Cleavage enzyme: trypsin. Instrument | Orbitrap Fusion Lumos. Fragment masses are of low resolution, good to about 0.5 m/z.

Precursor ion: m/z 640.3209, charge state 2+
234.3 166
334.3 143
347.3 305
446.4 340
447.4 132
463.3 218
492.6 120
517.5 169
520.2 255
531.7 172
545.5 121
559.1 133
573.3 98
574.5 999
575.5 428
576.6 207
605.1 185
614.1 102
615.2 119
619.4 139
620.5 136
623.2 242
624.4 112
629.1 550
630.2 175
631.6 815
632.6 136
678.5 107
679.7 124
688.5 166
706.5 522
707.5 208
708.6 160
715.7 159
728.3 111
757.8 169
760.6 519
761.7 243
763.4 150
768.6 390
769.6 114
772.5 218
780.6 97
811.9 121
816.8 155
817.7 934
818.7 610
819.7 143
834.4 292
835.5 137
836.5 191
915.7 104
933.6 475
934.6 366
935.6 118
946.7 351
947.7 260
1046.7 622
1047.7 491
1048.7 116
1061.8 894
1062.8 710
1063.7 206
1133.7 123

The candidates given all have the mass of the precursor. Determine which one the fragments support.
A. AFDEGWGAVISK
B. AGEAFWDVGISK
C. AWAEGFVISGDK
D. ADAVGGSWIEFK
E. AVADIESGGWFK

A, peptide AFDEGWGAVISK. Per candidate, the matched b and y ions number 20 for A, 7 for B, 3 for C, 2 for D and 3 for E.

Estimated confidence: 0.99
Assigned peaks:
y2: 234.3
b3: 334.3
y3: 347.3
y4: 446.4
y4 iso1: 447.4
b4: 463.3
y5: 517.5
b5: 520.2
y10^2: 531.7
y6: 574.5
y6 iso1: 575.5
y11^2: 605.1
precursor-H2O^2: 631.6
a6: 678.5
b6-H2O: 688.5
b6: 706.5
b6 iso1: 707.5
y7: 760.6
y7 iso1: 761.7
b7: 763.4
y8: 817.7
y8 iso1: 818.7
b8: 834.4
b8 iso1: 835.5
b9: 933.6
y9: 946.7
y9 iso1: 947.7
b10: 1046.7
b10 iso1: 1047.7
y10: 1061.8
y10 iso1: 1062.8
b11: 1133.7